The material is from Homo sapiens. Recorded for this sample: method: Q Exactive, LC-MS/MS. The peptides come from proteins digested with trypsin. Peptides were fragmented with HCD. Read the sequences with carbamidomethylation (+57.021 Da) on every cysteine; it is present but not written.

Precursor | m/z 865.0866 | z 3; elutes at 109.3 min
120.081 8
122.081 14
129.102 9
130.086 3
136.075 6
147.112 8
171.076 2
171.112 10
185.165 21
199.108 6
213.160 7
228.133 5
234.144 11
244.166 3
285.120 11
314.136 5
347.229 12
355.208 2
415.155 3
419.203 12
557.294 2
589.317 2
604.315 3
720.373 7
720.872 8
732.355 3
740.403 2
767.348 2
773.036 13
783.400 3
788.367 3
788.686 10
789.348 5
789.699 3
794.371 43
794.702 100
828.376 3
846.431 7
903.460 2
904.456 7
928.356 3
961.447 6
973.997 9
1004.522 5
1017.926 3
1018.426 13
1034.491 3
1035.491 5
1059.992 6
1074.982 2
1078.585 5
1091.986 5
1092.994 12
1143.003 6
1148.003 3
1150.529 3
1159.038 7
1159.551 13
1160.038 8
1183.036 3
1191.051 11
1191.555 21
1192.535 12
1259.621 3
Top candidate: IVPTDM(ox)NDQNLEEPSRYIDISK, 90%
Mods: oxidation on M6
Elemental formula: C110H177N29O41S
Precursor mass error: +0.1 ppm
Explained intensity: 51%
Protein match: Alpha-1,2-mannosyltransferase ALG9 (ALG9, Q9H6U8)
Organism: Homo sapiens
Observed mass: 2592.238 Da
Labelled peaks: y20^3+ isotope 794.702 | y20^3+ 794.371 | y20^2+ isotope 1191.555 | a2 185.165 | y3 347.229 | y2 234.144 | y20^2+ 1191.051 | y1-H2O 129.102 | y1 147.112 | b2 213.160 | y14^2+ 846.431 | immonium Y 136.075 | y18-CH4SO^2+ 1059.992 | y18^2+ 1091.986 | y9 1078.585 | y1-NH3 130.086 | y17^2+ 1034.491 | y10^2+ 604.315